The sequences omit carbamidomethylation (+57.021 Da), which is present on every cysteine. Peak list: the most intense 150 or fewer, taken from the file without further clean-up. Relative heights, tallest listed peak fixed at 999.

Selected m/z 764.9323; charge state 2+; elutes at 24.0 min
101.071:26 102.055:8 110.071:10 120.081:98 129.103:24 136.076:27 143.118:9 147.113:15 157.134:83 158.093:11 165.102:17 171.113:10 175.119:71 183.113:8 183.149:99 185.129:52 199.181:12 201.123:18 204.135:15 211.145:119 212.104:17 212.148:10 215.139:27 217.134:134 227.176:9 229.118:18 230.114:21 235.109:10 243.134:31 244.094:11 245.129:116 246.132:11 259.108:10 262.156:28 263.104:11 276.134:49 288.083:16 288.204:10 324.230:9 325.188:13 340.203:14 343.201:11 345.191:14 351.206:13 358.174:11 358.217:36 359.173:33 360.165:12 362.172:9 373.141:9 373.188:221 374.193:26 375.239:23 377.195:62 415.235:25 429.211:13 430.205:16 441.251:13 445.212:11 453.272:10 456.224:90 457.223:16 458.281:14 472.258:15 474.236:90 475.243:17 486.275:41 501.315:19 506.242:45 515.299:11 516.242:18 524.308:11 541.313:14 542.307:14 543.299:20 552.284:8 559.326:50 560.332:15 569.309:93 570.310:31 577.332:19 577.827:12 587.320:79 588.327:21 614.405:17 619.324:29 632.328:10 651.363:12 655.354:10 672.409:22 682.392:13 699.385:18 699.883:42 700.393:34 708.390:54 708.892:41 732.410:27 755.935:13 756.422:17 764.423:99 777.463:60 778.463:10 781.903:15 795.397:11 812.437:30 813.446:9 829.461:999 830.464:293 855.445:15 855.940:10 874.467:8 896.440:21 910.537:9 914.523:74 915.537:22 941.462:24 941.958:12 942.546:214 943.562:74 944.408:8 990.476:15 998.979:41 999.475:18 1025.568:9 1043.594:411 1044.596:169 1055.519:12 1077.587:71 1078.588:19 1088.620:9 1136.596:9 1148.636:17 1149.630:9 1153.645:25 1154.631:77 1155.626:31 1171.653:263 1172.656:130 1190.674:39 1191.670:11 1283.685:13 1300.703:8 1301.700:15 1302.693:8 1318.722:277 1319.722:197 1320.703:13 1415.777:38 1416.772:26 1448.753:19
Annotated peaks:
imm Q	101.071
imm E	102.055
imm F	120.081
y1-NH3	158.093
y1	175.119
a2	183.149
int. LI-CO	199.181
b2	211.145
int. QT-H2O	212.104
b2 isotope	212.148
int. TL	215.139
int. PF-CO	217.134
int. LI	227.176
int. QT	230.114
int. IE	243.134
int. PF	245.129
int. PF isotope	246.132
int. FQ	276.134
int. LPL	324.230
int. QTL-H2O	325.188
b3-H2O	340.203
int. QTL	343.201
b3	358.217
int. PFQ	373.188
int. PFQ isotope	374.193
y3	377.195
y7^2	415.235
int. IEAM	445.212
int. PLIE	453.272
a4	458.281
int. PFQT	474.236
int. PFQT isotope	475.243
b4	486.275
y4	506.242
int. PLIEA	524.308
a5	559.326
a5 isotope	560.332
b5-H2O	569.309
b5-H2O isotope	570.310
b5	587.320
b5 isotope	588.327
y5	619.324
int. PLIEAM	655.354
b6-H2O	682.392
y12-H2O^2	699.385
y12-NH3^2	699.883
y12^2	708.390
y12^2 isotope	708.892
y6	732.410
precursor-H2O^2	755.935
precursor-NH3^2	756.422
y7-NH3	812.437
y7-NH3 isotope	813.446
y7	829.461
y7 isotope	830.464
b8	910.537
y8	942.546
y9	1043.594
y9 isotope	1044.596
y10-H2O	1153.645
y10-NH3	1154.631
y10-NH3 isotope	1155.626
y10	1171.653
y10 isotope	1172.656
y11-H2O	1300.703
y11-NH3	1301.700
y11-NH3 isotope	1302.693
y11	1318.722
y12	1415.777
y12 isotope	1416.772
Potential peptides:
* IPFQTLPLIEAMR | firm
Mods: none | Calculated mass: 1527.8483 Da | Precursor error: +1.1 ppm | Intensity explained: 73% | Backbone bonds with an ion: 11 of 12 | Taxon: Vibrio cholerae | Neutral mass: 1527.850 Da | Residues the ladder does not order: A11-M12
Probable second peptide in the scan: ALIDGDFNEELYHYINVLR (3+, m/z 765.39): b2 185.129, y2 288.204, y4 501.315, y6 777.463, y7 914.523, y8 1077.587, y9 1190.674, y10 1319.722, y11 1448.753

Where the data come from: Source species: Vibrio cholerae O1 biovar El Tor str. N16961. Conditions of this sample: strain: N16961; material: membrane fraction; fraction: gel band 10. Cleaved with trypsin. What were the spectra measured on? Orbitrap Fusion Lumos.